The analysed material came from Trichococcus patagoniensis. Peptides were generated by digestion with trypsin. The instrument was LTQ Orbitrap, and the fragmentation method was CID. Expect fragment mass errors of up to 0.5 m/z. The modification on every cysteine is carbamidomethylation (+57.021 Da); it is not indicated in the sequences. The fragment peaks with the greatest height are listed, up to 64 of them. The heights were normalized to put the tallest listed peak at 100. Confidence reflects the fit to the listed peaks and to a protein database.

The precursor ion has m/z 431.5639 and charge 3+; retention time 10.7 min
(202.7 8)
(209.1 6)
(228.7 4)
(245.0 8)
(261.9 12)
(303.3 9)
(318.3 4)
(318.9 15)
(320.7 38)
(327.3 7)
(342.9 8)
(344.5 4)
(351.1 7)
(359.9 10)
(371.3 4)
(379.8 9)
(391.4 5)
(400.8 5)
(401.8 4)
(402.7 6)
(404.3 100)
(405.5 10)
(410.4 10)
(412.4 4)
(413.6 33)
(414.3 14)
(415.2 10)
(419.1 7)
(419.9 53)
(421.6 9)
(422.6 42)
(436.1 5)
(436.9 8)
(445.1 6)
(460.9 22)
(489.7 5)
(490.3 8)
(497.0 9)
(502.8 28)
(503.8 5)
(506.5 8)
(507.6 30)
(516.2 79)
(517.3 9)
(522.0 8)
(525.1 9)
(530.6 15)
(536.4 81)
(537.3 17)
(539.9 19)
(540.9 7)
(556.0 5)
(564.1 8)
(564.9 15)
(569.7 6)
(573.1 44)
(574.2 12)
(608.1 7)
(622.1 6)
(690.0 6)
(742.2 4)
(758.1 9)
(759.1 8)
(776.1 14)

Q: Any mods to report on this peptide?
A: No, none to report.

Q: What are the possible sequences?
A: FNNKTNGITQR
Estimated confidence: secure, 99%
Also possible: none

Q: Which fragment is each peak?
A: 404.3 y3 +TQR, 516.2 y9^2, 573.1 y10^2 +N, 261.9 b2 +FN, 776.1 b7, 445.1 b8^2 +I, 245.0 b2-NH3, 379.8 b7-H2O^2, 303.3 b5^2 or y2